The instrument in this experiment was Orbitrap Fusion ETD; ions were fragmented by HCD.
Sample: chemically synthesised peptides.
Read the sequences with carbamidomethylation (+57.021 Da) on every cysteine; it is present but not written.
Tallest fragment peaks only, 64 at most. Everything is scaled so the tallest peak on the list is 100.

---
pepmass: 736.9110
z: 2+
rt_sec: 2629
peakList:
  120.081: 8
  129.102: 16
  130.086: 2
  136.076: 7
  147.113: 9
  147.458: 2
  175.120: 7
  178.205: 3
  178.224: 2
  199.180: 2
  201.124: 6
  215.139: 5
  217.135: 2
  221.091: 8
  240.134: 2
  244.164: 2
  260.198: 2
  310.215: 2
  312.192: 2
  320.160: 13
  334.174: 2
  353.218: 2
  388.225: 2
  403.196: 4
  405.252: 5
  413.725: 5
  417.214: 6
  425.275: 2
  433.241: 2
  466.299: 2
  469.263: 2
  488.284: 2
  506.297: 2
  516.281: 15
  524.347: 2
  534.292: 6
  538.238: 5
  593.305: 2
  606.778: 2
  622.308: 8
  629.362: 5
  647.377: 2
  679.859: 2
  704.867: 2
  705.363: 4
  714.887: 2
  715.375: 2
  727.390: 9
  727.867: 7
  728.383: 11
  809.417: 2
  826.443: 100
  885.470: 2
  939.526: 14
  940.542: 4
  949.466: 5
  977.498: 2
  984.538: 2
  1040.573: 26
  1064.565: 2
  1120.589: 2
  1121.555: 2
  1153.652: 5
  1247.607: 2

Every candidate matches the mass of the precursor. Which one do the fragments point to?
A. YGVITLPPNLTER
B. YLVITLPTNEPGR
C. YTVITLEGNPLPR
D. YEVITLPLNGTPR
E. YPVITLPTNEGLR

Result: A, YGVITLPPNLTER. Matching b and y ions: 11 for A, 2 for B, 1 for C, 1 for D and 1 for E.

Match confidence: very high
Fragment assignments:
175.120 → y1
826.443 → y7
413.725 → y7²⁺
939.526 → y8
1040.573 → y9
1153.652 → y10
221.091 → b2
320.160 → b3
433.241 → b4
534.292 → b5
647.377 → b6
809.417 → y7-NH3
516.281 → b5-H2O
629.362 → b6-H2O
405.252 → a4
506.297 → a5
215.139 → internal IT
312.192 → internal TLP
425.275 → internal ITLP
136.076 → imm(Y)
940.542 → y8 M+1